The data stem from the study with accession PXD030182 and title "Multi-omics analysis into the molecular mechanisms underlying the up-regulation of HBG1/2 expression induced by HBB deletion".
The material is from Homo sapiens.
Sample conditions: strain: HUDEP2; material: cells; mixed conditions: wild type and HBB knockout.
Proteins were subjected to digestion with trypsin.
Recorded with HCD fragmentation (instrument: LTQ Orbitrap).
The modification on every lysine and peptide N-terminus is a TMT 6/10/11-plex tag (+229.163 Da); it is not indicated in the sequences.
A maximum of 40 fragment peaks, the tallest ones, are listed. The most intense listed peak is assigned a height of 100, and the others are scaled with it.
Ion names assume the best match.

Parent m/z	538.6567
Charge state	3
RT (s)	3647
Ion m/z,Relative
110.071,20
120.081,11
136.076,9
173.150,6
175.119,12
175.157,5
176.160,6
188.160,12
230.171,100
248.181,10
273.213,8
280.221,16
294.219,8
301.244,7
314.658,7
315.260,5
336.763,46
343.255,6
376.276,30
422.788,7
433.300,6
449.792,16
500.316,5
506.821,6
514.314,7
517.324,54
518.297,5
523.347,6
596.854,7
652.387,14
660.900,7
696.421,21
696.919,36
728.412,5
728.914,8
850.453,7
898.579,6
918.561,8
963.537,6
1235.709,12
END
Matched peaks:
* 120.081 = imm. F
* 230.171 = cleaved tag
* 294.219 = b1²⁺
* 376.276 = y1
* 517.324 = prec-CH4SO³⁺
* 523.347 = y2
* 652.387 = y3
* 850.453 = y5-CH4SO
* 898.579 = b4-CH4SO
* 963.537 = y6-CH4SO
Assignment: KIM(+15.99)DEFK
Confidence: 90%
Next best: none in contention
PTMs: oxidation on M3
Elemental formula: C65[13C]12H127N12[15N]3O19S
From protein: Vigilin (HDLBP, Q00341)
Species: Homo sapiens
Precursor neutral mass: 1612.948 Da
Order not fixed by the main ion series: I2-D4